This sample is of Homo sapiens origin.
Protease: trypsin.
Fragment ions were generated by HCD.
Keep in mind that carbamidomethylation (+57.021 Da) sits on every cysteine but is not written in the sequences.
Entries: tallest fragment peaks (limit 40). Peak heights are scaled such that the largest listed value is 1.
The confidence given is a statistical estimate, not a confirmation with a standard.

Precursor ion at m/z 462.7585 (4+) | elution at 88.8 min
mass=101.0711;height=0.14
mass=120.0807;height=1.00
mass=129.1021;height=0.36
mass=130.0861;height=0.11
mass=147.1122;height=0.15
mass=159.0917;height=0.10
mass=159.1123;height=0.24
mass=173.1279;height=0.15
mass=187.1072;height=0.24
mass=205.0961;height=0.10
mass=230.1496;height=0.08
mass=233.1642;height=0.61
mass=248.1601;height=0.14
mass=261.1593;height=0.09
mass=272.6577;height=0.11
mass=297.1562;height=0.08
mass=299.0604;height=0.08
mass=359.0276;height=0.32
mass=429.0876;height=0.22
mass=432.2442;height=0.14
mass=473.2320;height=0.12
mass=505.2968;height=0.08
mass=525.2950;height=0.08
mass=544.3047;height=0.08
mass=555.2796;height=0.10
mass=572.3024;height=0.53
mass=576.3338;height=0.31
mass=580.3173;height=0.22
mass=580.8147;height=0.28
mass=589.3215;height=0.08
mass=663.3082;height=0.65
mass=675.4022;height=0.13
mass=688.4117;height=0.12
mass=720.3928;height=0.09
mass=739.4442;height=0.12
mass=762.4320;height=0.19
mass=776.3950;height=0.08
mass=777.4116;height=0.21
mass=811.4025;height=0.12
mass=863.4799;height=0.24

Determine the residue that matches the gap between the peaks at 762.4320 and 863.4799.
Between the peaks lies a gap of 101.0479, matching threonine (T), for which the residue mass is 101.0477.

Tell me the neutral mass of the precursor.
Evaluating 4 × (m/z − 1.00728) gives 1847.005 Da.

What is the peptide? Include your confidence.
{"TKENVVQSVTSVAEKTK": "99%"}

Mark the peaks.
101.0711 is immonium Q; 129.1021 is y1-H2O; 130.0861 is y1-NH3; 147.1122 is y1; 230.1496 is b2; 248.1601 is y2; 432.2442 is y8++; 473.2320 is b4; 505.2968 is y4; 525.2950 is y10++; 544.3047 is a5; 555.2796 is b5-NH3; 572.3024 is b5; 576.3338 is y5; 580.3173 is y11-H2O++; 580.8147 is y11-NH3++; 589.3215 is y11++; 675.4022 is y6; 762.4320 is y7; 863.4799 is y8

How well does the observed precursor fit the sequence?
+2.6 ppm, based on a calculated m/z of 462.7573.